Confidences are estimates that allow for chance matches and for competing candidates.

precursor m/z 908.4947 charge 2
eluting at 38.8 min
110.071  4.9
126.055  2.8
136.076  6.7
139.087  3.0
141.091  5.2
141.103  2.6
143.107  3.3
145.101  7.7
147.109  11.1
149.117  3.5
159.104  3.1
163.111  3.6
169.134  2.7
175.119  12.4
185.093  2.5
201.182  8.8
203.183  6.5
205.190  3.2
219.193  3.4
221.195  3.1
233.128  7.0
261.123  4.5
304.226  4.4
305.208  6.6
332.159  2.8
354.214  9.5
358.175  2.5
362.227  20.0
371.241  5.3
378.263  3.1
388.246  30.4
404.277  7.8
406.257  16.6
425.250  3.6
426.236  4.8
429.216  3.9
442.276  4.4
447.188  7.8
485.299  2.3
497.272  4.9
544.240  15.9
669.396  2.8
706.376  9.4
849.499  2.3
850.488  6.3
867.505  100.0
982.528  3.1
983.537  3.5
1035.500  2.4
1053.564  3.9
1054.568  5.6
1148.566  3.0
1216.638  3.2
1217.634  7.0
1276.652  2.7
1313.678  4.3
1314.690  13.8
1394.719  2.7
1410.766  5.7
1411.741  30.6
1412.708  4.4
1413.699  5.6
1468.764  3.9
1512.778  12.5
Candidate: [iTRAQ8plex]-TPPYADPSLQAPVR
Posterior probability: 0.99
Modified residues: an iTRAQ 8-plex tag on the N-terminus | Formula: C75[13C]7H130N21[15N]O24 | Error: -4.7 ppm | Share of listed intensity explained: 47% | Bonds covered: 9 of 13 | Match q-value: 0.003 | Measured neutral mass: 1814.975 Da
Annotation:
  136.08 immonium Y
  175.12 y(1)
  332.16 internal-PYA
  354.21 y(3)-NH3
  358.18 internal-PPY
  371.24 y(3)
  378.26 a(1)
  406.26 b(1)
  425.25 y(4)-NH3
  426.24 internal-PSLQ
  429.22 internal-PPYA
  442.28 y(4)
  447.19 internal-PYAD
  485.30 b(2)-H2O
  497.27 internal-PSLQA
  544.24 internal-PPYAD
  849.50 y(8)-H2O
  850.49 y(8)-NH3
  867.51 y(8)
  982.53 y(9)
  983.54 y(9) iso1
  1053.56 y(10)
  1216.64 y(11)
  1313.68 y(12)
  1410.77 y(13)

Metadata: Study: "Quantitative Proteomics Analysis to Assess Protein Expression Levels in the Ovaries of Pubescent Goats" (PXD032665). The analysed material came from Capra hircus. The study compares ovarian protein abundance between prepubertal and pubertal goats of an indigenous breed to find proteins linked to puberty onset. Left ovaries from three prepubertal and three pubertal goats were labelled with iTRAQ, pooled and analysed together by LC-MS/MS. Proteins were cut into peptides with trypsin. Acquisition was done on Q Exactive HF.